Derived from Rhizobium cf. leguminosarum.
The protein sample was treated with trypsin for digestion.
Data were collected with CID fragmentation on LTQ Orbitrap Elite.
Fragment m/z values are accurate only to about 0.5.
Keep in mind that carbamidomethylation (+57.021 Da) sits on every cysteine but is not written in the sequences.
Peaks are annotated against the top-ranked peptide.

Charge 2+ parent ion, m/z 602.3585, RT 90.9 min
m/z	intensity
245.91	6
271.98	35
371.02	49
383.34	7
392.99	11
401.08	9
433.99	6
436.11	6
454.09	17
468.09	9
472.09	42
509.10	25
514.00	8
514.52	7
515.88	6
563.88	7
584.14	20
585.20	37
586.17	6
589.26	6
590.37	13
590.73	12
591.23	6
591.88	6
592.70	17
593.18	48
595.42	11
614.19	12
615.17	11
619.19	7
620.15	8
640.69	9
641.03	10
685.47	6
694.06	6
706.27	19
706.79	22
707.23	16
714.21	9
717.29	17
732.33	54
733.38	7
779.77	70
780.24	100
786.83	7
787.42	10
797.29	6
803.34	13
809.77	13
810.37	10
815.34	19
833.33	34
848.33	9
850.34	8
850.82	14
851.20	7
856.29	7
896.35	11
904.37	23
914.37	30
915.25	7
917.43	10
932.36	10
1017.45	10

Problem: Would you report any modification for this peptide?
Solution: No modification to report.

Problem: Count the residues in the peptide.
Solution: A total of 11 residues.

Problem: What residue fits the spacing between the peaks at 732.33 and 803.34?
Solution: Peak-to-peak difference 71.01; matches alanine (A), residue mass 71.04.

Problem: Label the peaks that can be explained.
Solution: {"y6": 732.33, "y3": 371.02, "prec-H2O++": 593.18, "y4 or b5": 472.09, "y5": 585.20, "y2": 271.98, "b8": 833.33, "b9-H2O": 914.37, "y9++": 509.10, "y8": 904.37, "b8-H2O": 815.34, "b5-H2O or y4-H2O": 454.09, "y7": 803.34, "b9": 932.36, "y9": 1017.45, "b4": 401.08, "b7-H2O or y6-H2O": 714.21, "b6": 619.19, "y6 M+1": 733.38, "b9-H2O M+1": 915.25, "y5 M+1": 586.17}

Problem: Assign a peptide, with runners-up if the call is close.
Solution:
1. SVLTAFLTVPR [0.99]

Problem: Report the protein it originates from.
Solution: Protein-L-isoaspartate O-methyltransferase (A4A59_008615, A0ACD5F9U6, Rhizobium leguminosarum), residues 25 to 35 (other genes whose proteins hold it: 15).

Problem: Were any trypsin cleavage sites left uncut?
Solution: None.

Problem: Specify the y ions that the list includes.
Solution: y2, y3, y5, y6, y7, y8 and y9.

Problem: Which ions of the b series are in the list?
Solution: b4, b6, b8 and b9.